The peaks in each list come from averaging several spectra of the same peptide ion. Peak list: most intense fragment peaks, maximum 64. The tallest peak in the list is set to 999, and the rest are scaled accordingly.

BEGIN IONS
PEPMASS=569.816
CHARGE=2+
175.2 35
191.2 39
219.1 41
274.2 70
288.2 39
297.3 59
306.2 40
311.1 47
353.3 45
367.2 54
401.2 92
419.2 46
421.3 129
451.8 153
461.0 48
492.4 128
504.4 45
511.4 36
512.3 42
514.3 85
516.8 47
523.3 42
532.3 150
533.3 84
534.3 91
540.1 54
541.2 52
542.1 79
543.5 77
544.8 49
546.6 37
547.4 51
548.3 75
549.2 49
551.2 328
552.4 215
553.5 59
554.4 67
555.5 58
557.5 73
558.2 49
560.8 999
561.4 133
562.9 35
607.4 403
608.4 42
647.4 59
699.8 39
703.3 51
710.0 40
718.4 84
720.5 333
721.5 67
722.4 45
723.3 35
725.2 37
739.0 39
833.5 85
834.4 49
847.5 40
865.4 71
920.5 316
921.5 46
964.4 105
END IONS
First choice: AFSLLDAFVR [99%]
Share of listed intensity explained: 62%
Bond coverage: 9 of 9
Order taken from the database: none
Peak identities: {"y1": 175.2, "y2": 274.2, "y3": 421.3, "y4": 492.4, "y5": 607.4, "y6": 720.5, "y7": 833.5, "y8": 920.5, "y9^2": 534.3, "b2": 219.1, "b3": 306.2, "b4": 419.2, "b5": 532.3, "b6": 647.4, "b7": 718.4, "b8": 865.4, "b9": 964.4, "y8-H2O^2": 451.8, "b3-H2O": 288.2, "b4-H2O": 401.2, "b5-H2O": 514.3, "b8-H2O": 847.5, "a2": 191.2, "parent-H2O^2": 560.8, "y5+i": 608.4, "y6+i": 721.5, "y7+i": 834.4, "y8+i": 921.5}

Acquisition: The sample material stems from Schizosaccharomyces pombe. Fragmentation was done with CID. Low-resolution MS/MS; allow 0.5 m/z on fragment masses.